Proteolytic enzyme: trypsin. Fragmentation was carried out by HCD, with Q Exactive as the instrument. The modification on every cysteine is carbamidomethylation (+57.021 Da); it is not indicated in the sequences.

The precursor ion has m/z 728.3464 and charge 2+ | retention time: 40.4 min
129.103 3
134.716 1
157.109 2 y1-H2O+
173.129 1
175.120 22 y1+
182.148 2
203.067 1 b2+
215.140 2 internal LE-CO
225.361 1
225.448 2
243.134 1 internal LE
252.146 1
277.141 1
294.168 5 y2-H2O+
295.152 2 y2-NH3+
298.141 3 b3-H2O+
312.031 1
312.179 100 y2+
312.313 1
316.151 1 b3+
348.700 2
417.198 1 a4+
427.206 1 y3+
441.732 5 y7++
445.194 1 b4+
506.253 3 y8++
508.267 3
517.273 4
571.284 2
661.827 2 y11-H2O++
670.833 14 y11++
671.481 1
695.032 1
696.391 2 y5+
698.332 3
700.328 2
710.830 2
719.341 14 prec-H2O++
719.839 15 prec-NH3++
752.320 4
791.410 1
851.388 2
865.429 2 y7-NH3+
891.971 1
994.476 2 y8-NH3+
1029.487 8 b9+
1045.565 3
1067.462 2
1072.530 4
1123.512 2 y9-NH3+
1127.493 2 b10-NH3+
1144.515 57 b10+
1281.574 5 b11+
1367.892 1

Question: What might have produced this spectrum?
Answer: DSLEEGELRDHR (confident)

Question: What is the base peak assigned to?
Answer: What appears at m/z 312.179 is y2+, namely the last 2 residues (HR), charge 1+.

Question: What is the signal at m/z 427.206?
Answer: m/z 427.206, ion y3+, the last 3 residues (DHR), charge 1+.